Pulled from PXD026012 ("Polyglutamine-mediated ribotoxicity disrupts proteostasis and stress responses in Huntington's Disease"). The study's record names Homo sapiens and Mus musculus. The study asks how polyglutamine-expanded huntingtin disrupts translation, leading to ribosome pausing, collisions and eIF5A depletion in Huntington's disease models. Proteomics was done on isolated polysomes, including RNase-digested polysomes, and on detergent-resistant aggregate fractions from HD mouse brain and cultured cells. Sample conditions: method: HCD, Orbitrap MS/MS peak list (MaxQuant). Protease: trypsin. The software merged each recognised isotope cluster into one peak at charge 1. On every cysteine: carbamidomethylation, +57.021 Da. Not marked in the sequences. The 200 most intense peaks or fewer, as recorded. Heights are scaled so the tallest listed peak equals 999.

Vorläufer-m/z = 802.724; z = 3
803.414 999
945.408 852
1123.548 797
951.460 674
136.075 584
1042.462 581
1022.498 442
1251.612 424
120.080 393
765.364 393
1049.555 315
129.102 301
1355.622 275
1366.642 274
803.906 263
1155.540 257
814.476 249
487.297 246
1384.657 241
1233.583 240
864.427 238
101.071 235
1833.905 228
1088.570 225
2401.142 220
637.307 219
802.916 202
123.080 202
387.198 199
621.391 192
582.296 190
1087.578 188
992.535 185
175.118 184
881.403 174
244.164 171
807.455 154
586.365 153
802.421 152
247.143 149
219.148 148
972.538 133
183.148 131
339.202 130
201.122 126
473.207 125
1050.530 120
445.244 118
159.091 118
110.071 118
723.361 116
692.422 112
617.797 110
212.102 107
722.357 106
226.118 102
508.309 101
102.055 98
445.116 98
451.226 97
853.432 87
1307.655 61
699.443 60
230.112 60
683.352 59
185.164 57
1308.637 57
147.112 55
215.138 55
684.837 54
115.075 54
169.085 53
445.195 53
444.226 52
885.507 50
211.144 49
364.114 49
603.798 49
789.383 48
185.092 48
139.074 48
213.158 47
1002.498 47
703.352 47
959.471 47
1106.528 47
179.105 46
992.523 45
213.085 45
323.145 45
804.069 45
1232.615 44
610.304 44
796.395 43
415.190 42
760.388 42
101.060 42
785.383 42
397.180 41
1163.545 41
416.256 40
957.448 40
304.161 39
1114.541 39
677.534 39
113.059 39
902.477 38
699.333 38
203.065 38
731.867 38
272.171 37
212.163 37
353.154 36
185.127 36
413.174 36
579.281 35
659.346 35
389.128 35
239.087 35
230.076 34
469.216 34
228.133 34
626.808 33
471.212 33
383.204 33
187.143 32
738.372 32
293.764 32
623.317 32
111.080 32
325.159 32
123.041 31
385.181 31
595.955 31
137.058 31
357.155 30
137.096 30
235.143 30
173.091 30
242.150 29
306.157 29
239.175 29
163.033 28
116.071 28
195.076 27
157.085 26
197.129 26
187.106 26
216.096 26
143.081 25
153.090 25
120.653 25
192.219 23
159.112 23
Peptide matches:
1. HLM[Oxidation]ALTM[Oxidation]DPLQTASVQWFER (prob. 99%)
Modifications: oxidation on M3 and oxidation on M7
Matched intensity: 47%
Cleavages seen: 15 of 19
Peak annotations: 101.071: imm(Q), 102.055: imm(E), 110.071: imm(H), 120.080: imm(F), 159.091: imm(W), 159.112: SV-CO internal, 173.091: TA internal, 175.118: y1, 183.148: PL-CO internal, 185.092: DP-CO internal, 185.127: AL internal, 187.106: SV internal, 187.143: LT-CO internal, 197.129: LT-H2O internal, 211.144: PL internal, 212.102: QT-H2O internal, 213.085: DP internal, 215.138: LT internal, 226.118: y3^2, 228.133: VQ internal, 230.112: QT internal, 242.150: LQ internal, 304.161: y2, 339.202: PLQ internal, 364.114: TM[Oxidation]D internal, 445.244: LM[Oxidation]AL internal, 451.226: y3, 469.216: b4, 473.207: b8^2, 582.296: b5, 617.797: y10-NH3^2, 637.307: y4, 683.352: b6, 722.357: y12-H2O^2, 765.364: y5, 864.427: y6, 945.408: b8, 951.460: y7, 1022.498: y8, 1042.462: b9, 1106.528: y9-NH3, 1123.548: y9, 1155.540: b10, 1233.583: y10-H2O, 1251.612: y10, 1366.642: b12-H2O, 1384.657: b12